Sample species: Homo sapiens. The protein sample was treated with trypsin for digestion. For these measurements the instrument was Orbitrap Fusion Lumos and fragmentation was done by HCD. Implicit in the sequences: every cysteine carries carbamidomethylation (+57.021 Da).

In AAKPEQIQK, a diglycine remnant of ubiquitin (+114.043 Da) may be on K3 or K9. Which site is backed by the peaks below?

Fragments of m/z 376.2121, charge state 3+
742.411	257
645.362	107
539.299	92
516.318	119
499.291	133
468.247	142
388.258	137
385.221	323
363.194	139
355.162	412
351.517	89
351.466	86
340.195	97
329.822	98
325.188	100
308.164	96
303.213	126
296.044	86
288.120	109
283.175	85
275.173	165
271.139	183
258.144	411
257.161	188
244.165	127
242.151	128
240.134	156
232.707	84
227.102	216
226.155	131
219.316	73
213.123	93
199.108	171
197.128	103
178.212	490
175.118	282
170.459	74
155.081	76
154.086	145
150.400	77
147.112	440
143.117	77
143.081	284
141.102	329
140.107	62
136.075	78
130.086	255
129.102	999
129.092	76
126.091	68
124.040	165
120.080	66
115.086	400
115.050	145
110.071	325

K3 bears the modification, and the peptide is AAK[+114.0429]PEQIQK. Evidence: y1 at 147.112, b3 at 385.221 and y6 at 742.411. Fits K3. Does not fit K9.

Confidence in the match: firm, 99%
Peaks accounted for:
* 115.086 = a2
* 129.102 = y1-H2O
* 130.086 = y1-NH3
* 143.081 = b2
* 147.112 = y1
* 257.161 = y2-H2O
* 258.144 = y2-NH3
* 275.173 = y2
* 355.162 = internal PEQ
* 363.194 = y6-NH3++
* 385.221 = b3
* 388.258 = y3
* 468.247 = internal PEQI
* 499.291 = y4-NH3
* 516.318 = y4
* 645.362 = y5
* 742.411 = y6